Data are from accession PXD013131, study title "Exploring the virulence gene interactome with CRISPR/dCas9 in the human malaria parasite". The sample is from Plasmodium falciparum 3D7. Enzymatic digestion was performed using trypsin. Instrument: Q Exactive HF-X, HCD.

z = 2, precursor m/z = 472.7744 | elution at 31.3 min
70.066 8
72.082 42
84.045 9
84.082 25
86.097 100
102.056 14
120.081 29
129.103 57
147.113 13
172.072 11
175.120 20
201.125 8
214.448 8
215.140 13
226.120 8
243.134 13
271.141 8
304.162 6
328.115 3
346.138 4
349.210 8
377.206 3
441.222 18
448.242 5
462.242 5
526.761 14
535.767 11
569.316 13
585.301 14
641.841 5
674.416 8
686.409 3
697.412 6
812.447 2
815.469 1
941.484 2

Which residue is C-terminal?
Lysine, i.e. K.

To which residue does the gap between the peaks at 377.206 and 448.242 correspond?
Spacing 71.036 -> alanine (A), residue mass 71.037.

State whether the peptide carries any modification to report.
Negative.

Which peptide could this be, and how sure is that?
1) NGVIIATEK [98%]

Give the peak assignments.
* 72.082 = Imm-V
* 84.045 = Imm-E-H2O
* 84.082 = Imm-K-NH3
* 86.097 = Imm-L/I
* 102.056 = Imm-E
* 129.103 = y1-H2O
* 147.113 = y1
* 172.072 = b2
* 271.141 = b3
* 377.206 = y3
* 448.242 = y4
* 674.416 = y6

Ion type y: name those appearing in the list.
y1, y3, y4 and y6.

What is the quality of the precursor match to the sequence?
Expected m/z 472.7742; deviation +0.4 ppm.

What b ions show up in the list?
b2 and b3.